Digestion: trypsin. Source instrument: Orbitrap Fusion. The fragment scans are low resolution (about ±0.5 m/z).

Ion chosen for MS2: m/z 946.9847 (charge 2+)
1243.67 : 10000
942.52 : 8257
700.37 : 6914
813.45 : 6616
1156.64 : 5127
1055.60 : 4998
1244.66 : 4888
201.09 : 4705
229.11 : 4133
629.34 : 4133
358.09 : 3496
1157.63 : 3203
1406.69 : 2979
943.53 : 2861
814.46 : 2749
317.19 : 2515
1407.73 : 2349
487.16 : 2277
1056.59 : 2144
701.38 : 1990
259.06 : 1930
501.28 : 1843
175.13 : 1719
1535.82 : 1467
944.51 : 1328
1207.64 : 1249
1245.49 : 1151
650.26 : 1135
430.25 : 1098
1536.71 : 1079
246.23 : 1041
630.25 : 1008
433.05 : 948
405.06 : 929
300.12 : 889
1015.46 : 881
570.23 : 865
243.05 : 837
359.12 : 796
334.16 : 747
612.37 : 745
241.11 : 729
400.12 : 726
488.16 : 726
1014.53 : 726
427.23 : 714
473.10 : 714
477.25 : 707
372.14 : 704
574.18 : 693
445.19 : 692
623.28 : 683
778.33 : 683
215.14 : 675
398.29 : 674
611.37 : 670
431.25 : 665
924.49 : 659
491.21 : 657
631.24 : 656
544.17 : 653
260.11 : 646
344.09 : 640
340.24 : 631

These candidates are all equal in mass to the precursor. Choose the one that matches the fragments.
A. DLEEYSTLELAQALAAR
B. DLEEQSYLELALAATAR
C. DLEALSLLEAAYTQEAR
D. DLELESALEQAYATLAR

The answer is A, DLEEYSTLELAQALAAR. For the b and y ions, the match counts are 18 for A, 7 for B, 7 for C and 6 for D.

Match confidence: 0.99
Fragment annotation: y1 (175.13), a2 (201.09), b2 (229.11), y2 (246.23), y3-NH3 (300.12), y3 (317.19), b3-H2O (340.24), b3 (358.09), b3 M+1 (359.12), y4 (430.25), b4 (487.16), b4 M+1 (488.16), y5 (501.28), y6-H2O (611.37), y6-NH3 (612.37), y6 (629.34), y6 M+1 (630.25), b5 (650.26), y7 (700.37), y7 M+1 (701.38), y8 (813.45), y8 M+1 (814.46), y9-H2O (924.49), y9 (942.52), y9 M+1 (943.53), y10 (1055.60), y10 M+1 (1056.59), y11 (1156.64), y11 M+1 (1157.63), y12 (1243.67), y12 M+1 (1244.66), y13 (1406.69), y13 M+1 (1407.73), y14 (1535.82), y14 M+1 (1536.71)